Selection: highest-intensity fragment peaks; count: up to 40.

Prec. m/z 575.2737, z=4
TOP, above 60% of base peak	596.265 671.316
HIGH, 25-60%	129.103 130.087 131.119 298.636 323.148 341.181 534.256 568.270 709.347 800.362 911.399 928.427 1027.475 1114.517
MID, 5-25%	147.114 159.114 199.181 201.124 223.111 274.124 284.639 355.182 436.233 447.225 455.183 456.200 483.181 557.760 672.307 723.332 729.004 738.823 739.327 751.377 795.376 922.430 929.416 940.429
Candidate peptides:
* IC(cam)ANHLISSGMSVQEHSGNEK (0.99)
Mods: carbamidomethylation on C2
Formula: C93H152N30O34S2
Precursor mass error: +5.6 ppm
Bonds covered: 13 of 20
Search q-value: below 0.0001
Order taken from the database: A3-H5, S8-M11, G18-E20
Annotation: 129.103 (y1-H2O) | 130.087 (y1-NH3) | 147.114 (y1) | 201.124 (internal IS) | 274.124 (b2) | 298.636 (b5++) | 323.148 (internal ANH) | 355.182 (b6++) | 436.233 (internal ANHL) | 447.225 (y4) | 456.200 (y8-NH3++) | 483.181 (internal C(cam)ANH) | 534.256 (y5) | 557.760 (y10++) | 568.270 (y16+++) | 596.265 (b5) | 671.316 (y6) | 709.347 (b6) | 729.004 (y20+++) | 738.823 (y14++) | 739.327 (y14++ isotope) | 795.376 (y15++) | 800.362 (y7) | 911.399 (y8-NH3) | 928.427 (y8) | 1027.475 (y9) | 1114.517 (y10)

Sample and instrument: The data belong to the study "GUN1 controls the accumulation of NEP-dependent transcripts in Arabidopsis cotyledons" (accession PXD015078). The sample analysed here came from Arabidopsis thaliana. Recorded for this sample: strain: Col-0; genotype: wild type; material: seedlings (cotyledons); treatment: lincomycin; time: 6 days after sowing; extract: soluble protein fraction. Proteins were subjected to digestion with trypsin. Acquired on Q Exactive.